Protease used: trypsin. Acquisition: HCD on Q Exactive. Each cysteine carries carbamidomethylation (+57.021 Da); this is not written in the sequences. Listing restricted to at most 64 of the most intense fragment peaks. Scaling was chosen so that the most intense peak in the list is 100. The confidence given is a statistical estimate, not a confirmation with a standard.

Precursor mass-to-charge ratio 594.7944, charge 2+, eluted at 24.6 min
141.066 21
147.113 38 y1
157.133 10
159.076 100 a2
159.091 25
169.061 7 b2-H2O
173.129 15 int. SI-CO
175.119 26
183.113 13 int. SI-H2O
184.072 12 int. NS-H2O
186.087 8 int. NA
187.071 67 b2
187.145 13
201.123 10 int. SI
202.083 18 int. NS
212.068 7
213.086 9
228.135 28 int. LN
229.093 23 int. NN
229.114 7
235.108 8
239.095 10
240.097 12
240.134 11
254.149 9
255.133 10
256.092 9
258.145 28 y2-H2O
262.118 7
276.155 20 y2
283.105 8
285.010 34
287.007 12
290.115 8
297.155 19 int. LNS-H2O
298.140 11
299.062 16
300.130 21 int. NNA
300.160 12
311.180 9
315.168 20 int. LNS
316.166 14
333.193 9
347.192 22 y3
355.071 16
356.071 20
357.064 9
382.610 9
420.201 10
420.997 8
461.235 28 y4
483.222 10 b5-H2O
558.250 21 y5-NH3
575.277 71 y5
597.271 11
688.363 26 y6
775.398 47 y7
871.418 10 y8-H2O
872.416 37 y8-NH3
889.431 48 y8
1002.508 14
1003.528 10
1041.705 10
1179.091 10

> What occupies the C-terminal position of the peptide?
Lysine (K).

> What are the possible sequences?
1. DALNSINNAEK | secure

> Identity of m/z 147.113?
For m/z 147.113, the assignment is y1: the last residue (K), charge 1+.